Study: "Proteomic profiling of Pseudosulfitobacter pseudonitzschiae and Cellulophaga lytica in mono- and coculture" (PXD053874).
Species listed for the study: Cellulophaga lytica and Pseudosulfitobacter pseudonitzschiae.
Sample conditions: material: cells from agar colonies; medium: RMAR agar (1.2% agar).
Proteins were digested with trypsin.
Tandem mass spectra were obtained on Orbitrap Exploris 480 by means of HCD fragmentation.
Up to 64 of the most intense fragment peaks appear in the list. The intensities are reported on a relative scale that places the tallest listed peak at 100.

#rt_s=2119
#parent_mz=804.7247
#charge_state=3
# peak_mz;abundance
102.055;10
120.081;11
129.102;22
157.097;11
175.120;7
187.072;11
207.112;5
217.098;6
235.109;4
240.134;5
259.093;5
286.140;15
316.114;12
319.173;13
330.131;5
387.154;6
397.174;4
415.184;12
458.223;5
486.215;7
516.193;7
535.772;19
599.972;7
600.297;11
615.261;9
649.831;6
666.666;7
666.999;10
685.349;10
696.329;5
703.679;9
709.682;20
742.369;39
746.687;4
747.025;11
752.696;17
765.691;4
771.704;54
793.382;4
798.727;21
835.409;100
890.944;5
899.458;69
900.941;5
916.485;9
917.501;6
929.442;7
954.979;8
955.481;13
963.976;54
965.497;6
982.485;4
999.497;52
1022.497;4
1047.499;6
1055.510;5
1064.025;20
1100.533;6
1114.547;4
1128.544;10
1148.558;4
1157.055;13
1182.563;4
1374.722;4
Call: VGEEAEKWNAVEAFRTFEGSR (near certain)
Molecular formula: C106H158N30O35
Explained intensity: 86%
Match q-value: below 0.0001
Measured neutral mass: 2411.152 Da
Peak identities: y1 175.120, y3 319.173, y6 696.329, y8 999.497, y9^2+ 535.772, y10^2+ 600.297, y11^2+ 649.831, y12^2+ 685.349, y13^2+ 742.369, y14^2+ 835.409, y15^2+ 899.458, y16^2+ 963.976, y18^2+ 1064.025, y18^3+ 709.682, y19^2+ 1128.544, y19^3+ 752.696, y20^2+ 1157.055, y20^3+ 771.704, b2 157.097, b3 286.140, b4 415.184, b5 486.215, b6 615.261, b8 929.442, b18^2+ 1047.499, y8-NH3 982.485, y10-NH3 1182.563, y15-NH3^2+ 890.944, y16-H2O^2+ 954.979, y16-NH3^2+ 955.481, y18-NH3^2+ 1055.510, y20-NH3^2+ 1148.558, b4-H2O 397.174, b16-NH3^2+ 900.941, a2 129.102, a5 458.223, precursor-H2O^3+ 798.727, internal GE 187.072, internal EE 259.093, internal GEE 316.114, internal EEA 330.131, internal GEEA 387.154, immonium E 102.055, immonium F 120.081